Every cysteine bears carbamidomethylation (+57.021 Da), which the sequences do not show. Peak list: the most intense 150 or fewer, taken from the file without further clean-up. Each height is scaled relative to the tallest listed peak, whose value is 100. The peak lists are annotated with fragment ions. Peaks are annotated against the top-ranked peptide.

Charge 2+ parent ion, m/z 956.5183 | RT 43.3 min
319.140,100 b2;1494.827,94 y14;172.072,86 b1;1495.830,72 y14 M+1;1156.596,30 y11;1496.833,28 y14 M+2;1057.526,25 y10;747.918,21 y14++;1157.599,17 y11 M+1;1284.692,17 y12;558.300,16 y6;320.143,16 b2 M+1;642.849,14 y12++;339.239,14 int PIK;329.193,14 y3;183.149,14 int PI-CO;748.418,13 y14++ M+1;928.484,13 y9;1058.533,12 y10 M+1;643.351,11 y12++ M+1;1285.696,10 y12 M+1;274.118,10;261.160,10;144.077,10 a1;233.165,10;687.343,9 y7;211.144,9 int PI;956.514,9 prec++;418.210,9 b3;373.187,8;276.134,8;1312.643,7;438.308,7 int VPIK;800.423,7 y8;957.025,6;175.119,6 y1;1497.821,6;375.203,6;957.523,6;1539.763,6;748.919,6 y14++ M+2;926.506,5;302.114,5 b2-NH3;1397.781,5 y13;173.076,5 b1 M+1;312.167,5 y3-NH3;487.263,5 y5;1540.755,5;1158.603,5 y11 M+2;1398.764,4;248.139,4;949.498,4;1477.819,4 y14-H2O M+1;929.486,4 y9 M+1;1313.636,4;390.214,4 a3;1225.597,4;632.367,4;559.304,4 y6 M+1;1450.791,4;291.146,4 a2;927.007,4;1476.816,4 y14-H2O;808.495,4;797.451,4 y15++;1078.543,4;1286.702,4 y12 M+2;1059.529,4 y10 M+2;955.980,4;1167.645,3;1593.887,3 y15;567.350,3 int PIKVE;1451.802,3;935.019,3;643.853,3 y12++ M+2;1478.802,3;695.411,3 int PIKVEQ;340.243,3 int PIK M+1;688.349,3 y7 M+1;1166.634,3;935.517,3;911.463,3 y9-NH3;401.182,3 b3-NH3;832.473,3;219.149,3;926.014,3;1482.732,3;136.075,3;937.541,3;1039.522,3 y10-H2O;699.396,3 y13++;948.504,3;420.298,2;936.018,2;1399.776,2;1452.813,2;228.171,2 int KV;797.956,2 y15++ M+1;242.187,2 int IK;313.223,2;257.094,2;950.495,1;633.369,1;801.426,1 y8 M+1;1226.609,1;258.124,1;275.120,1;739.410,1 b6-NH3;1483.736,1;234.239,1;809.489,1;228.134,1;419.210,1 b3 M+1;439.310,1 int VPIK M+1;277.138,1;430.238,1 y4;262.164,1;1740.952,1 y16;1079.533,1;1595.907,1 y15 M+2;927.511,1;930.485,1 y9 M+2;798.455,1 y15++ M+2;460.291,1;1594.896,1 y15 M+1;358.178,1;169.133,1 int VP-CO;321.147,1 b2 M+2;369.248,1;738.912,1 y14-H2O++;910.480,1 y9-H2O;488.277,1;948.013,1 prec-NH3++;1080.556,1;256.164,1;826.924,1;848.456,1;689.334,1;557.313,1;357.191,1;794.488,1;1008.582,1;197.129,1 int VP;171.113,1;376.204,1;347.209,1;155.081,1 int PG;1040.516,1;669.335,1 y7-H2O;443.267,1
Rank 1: (+43.01)-QFVPIKVEQIEAGTPGR
Match confidence: 0.99
Modified residues: carbamylation on the N-terminus | Molecular formula: C85H138N24O26 | Calculated mass: 1911.0214 Da | Error: +0.3 ppm | Species: Homo sapiens | Neutral mass: 1911.022 Da

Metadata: The specimen is from Homo sapiens. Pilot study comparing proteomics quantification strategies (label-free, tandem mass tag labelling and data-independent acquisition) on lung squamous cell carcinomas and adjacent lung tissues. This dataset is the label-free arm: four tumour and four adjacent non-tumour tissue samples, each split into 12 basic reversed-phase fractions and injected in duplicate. Experimental condition: material: lung tissue; clinical group: lung squamous cell carcinoma tumor; method: label-free LC-MS/MS, Q Exactive, basic reversed-phase fractionation; fraction: bRPLC fraction 11. Digestion of the proteins employed trypsin. The technique used to fragment the peptides was HCD.